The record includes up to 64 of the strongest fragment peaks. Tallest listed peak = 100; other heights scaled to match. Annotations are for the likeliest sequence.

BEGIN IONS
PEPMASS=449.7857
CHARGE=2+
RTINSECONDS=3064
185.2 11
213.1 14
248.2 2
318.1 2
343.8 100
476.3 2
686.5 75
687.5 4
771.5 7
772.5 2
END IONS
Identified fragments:
185.2,a2
213.1,b2
248.2,y2
343.8,y6^2+
476.3,y4
686.5,y6
687.5,y6 isotope
Top hit: LVPLVETK
Reliability: 0.90
Elemental formula: C42H75N9O12
Calculated monoisotopic mass: 897.5535 Da
Backbone bonds with an ion: 3 of 7
From protein: Oligopeptidase F (pepF, Q600D5)
Taxon: Mesomycoplasma hyopneumoniae
Order taken from the database: L1-V2, P3-L4, V5-E6, T7-K8

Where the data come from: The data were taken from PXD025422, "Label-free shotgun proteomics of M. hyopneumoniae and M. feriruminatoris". Species in the dataset: Mesomycoplasma hyopneumoniae 232 and Mycoplasma feriruminatoris. For digestion, trypsin was used. MS/MS on LTQ Orbitrap Velos, fragmentation by CID. Low-resolution MS/MS; allow 0.5 m/z on fragment masses.